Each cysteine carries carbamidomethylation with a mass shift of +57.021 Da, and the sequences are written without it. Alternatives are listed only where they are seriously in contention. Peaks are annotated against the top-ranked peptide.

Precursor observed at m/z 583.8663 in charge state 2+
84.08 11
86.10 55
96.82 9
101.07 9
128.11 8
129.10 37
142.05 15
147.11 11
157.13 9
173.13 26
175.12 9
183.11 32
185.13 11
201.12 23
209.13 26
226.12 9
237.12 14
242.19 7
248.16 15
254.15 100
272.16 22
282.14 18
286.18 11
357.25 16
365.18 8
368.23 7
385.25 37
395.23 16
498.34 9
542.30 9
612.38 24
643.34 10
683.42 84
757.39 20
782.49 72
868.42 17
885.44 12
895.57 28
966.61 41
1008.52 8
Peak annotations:
* 86.10 = immonium L/I
* 157.13 = int(AL-CO)
* 173.13 = a_2
* 175.12 = y_1
* 183.11 = b_2-H2O
* 185.13 = int(AL)
* 201.12 = b_2
* 254.15 = b_3-H2O
* 272.16 = b_3
* 286.18 = int(TAL)
* 368.23 = y_3-NH3
* 498.34 = y_4
* 612.38 = y_5
* 683.42 = y_6
* 895.57 = y_8
* 966.61 = y_9
Leading candidate: VTALVANLPIR (confidence 0.99)
Mods: none | Calculated mass: 1165.7183 Da | Error: -0.2 ppm | Matched intensity: 54% | Bonds covered: 6 of 10 | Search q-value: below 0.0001 | Order not shown by the fragments: V1-T2, L4-V5, L8-I10

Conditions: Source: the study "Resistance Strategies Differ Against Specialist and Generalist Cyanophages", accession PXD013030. The sample: organism: Synechococcus; treatment: uninfected. The enzyme used for digestion was trypsin. The peptide ions were fragmented by HCD; the mass spectrometer was Q Exactive.